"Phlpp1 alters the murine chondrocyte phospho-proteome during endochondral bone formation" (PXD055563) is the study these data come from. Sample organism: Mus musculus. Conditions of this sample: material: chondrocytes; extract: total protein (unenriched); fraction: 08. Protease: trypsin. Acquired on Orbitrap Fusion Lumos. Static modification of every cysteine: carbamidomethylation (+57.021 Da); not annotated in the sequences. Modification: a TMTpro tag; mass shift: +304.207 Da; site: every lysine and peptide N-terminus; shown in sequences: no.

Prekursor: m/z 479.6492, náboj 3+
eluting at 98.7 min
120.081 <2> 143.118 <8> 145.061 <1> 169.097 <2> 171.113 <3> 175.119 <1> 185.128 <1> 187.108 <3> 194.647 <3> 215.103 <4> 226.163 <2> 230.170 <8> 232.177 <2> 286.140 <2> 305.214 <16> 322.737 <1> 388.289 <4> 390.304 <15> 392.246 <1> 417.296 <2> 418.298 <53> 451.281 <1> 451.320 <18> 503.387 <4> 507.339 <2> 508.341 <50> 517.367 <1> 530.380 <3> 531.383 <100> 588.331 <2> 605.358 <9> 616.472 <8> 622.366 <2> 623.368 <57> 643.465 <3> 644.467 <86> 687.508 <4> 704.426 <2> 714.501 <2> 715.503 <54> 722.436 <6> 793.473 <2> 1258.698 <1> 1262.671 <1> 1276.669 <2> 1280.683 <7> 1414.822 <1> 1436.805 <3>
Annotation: [(451.320, "y1 +K"), (226.163, "y1^2+"), (508.341, "y2 +G"), (623.368, "y3 +N[Deamidated]"), (722.436, "y4 +V"), (793.473, "y5 +A"), (418.298, "b1 +I"), (531.383, "b2 +L"), (644.467, "b3 +L"), (715.503, "b4 +A"), (605.358, "y3-18"), (704.426, "y4-18"), (390.304, "a1"), (503.387, "a2"), (616.472, "a3"), (687.508, "a4"), (143.118, "internal AV-28"), (171.113, "internal AV"), (185.128, "internal LA"), (187.108, "internal VN[Deamidated]-28"), (215.103, "internal VN[Deamidated]"), (286.140, "internal AVN[Deamidated]"), (305.214, "cleaved tag")]
Putative peptide: ILLAVN[Deamidated]GK (50%) or IILAVN[Deamidated]GK (50%)
Leucine and isoleucine cannot be told apart here.